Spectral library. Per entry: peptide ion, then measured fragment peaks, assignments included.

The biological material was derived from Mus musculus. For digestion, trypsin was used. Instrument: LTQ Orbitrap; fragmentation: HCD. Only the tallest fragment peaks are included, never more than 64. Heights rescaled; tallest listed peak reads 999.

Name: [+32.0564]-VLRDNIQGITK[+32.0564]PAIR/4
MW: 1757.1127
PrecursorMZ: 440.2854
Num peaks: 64
114.13 67
116.14 568
118.15 333
120.08 404
136.08 154
150.12 46
152.14 101
158.09 104 y1-NH3
169.10 47
175.12 512 y1
189.09 113
217.08 85
245.18 40
253.17 102
272.17 59
322.19 148
344.21 58
345.14 49
359.25 109 y6^2
377.24 59
388.20 215
404.19 122
418.21 47
444.30 140 y8^2
456.29 517 y4
476.26 263
488.27 127
490.28 104
499.26 219 int. LRDN
499.83 85
508.33 64 y9^2
527.26 41
537.00 51
537.33 144
543.00 999 y14^3
552.33 47
567.25 201
572.36 93
577.31 297
584.35 115
586.36 121
612.35 128
616.45 87 y5
630.39 62 b5
639.35 242
656.42 69
656.90 42
670.40 102 y12-H2O^2
679.42 66 y12^2
706.37 61
713.46 46
717.49 247 y6
724.38 117
740.40 75
748.95 52 y13-NH3^2
769.43 70
791.44 82
797.43 246
835.42 64
836.41 64
882.51 72
887.60 169 y8
910.51 43
1015.65 64 y9
How sure: 0.90

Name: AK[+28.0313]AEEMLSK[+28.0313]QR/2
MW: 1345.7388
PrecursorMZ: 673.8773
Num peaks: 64
110.07 72
116.07 50
157.11 38 y1-H2O
175.12 390 y1
178.20 40
183.11 37
185.13 131
211.14 999 b2-NH3
228.17 65 b2
246.16 137
256.16 61
271.21 90 a3
272.17 38
299.21 96 b3
303.18 45 y2
385.21 70
400.25 84 a4
428.25 127 b4
508.79 50
522.79 85 b9^2
529.30 66 y4-NH3
531.31 41
536.30 50
546.33 99 y4
549.31 47
557.30 220 b5
560.30 46 y9^2
586.82 43 b10^2
595.33 116
595.83 229
629.84 47 y10-NH3^2
638.36 293 y10^2
643.86 329
651.35 42
656.36 94
659.42 90 y5
660.34 57
664.88 161 precursor-H2O^2
665.36 279 precursor-NH3^2
688.34 108 b6
773.43 65 y6-NH3
790.46 224 y6
801.42 126 b7
859.47 48
861.47 46
870.44 48 b8-H2O
874.42 39
888.45 69 b8
902.47 43 y7-NH3
919.50 217 y7
925.49 43
945.47 51
948.43 59
963.49 42
1030.53 43 y8-H2O
1031.52 47 y8-NH3
1044.58 53 b9
1048.55 291 y8
1059.54 76
1101.58 59 y9-H2O
1102.55 102 y9-NH3
1119.58 650 y9
1172.63 74 b10
1190.64 67
How sure: 0.90

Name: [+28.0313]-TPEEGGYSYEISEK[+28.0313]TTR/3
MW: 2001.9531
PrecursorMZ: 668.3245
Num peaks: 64
136.08 377 immonium Y
148.10 149
175.12 307 y1
199.11 690 int. PE-CO
227.10 874 int. PE
259.09 71 int. EE
267.17 70 y4^2
276.17 78 y2
292.13 85
356.15 319 int. PEE
361.15 82
377.21 193 y3
379.16 86
413.17 84 int. PEEG
431.75 100 y7^2
470.19 85 int. PEEGG
473.31 77
496.28 72 y8^2
533.34 418 y4
605.26 300
621.32 123 y10^2
633.25 85 int. PEEGGY
659.33 75
659.81 72
662.38 118 y5
689.38 66
702.27 63
702.85 77 y11^2
731.38 82
732.39 114 y6-NH3
749.42 634 y6
759.88 219 y13^2
815.39 109 y14-H2O^2
824.39 321 y14^2
824.91 174
845.47 81 y7-NH3
849.38 64
855.43 86
862.50 598 y7
870.91 80
879.91 125 y15-H2O^2
880.43 73
888.91 197 y15^2
919.44 80
928.45 168 y16-H2O^2
937.45 999 y16^2
973.53 105 y8-H2O
991.54 586 y8
1012.39 66
1137.59 67 y9-NH3
1154.61 567 y9
1181.60 83
1223.62 76 y10-H2O
1224.61 141 y10-NH3
1241.64 973 y10
1404.70 294 y11
1461.76 224
1462.70 147
1501.72 92 y13-NH3
1518.75 627 y13
1629.77 136 y14-H2O
1647.78 390 y14
1759.80 62 y15-NH3
1776.85 152 y15
How sure: 0.90